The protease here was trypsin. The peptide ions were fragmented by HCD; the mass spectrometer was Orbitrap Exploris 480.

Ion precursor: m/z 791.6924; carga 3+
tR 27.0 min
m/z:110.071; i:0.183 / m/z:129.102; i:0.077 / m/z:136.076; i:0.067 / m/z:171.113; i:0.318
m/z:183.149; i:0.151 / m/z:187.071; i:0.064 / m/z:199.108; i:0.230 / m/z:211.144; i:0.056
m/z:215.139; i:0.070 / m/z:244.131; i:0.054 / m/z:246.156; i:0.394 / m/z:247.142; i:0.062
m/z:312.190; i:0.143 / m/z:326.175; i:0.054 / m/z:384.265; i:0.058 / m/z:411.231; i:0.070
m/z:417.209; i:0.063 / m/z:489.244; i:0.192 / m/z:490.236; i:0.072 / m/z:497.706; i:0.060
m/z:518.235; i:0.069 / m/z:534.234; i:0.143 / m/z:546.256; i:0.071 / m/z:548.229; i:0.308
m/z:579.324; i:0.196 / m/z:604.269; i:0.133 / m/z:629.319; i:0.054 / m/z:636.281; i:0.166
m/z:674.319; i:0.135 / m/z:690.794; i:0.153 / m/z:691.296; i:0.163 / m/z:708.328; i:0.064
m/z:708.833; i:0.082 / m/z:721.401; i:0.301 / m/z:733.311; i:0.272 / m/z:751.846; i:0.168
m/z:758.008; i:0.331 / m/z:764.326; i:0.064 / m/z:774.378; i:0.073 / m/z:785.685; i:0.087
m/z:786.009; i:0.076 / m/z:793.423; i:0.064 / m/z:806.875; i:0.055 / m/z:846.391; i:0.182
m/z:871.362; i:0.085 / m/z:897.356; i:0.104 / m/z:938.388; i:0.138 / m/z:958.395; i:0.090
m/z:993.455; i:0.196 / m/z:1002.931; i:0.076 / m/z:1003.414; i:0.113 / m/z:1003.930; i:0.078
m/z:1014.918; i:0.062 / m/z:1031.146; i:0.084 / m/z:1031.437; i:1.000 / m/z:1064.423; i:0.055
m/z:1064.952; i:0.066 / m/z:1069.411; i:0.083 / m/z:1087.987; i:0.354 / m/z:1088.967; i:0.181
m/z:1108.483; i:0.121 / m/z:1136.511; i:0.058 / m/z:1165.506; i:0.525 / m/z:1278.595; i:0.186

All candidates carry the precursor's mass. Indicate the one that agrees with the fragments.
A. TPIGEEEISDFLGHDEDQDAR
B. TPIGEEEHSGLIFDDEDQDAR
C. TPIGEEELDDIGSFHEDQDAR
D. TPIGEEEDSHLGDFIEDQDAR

D, sequence TPIGEEEDSHLGDFIEDQDAR.

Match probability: 0.99
Peak labels: 246.156 y(2), 489.244 y(4), 604.269 y(5), 733.311 y(6), 846.391 y(7), 993.455 y(8), 1108.483 y(9), 1165.506 y(10), 1278.595 y(11), 708.328 y(12)++, 751.846 y(13)++, 938.388 y(16)++, 1002.931 y(17)++, 1031.437 y(18)++, 1087.987 y(19)++, 1136.511 y(20)++, 199.108 b(2), 312.190 b(3), 871.362 b(8), 958.395 b(9), 548.229 b(10)++, 690.794 b(13)++, 764.326 b(14)++, 171.113 a(2), 785.685 prec-H2O+++, 786.009 prec-NH3+++, 183.149 PI-CO internal, 187.071 GE internal, 211.144 PI internal, 110.071 immonium H, 691.296 b(13)++ M+1, 708.833 y(12)++ M+1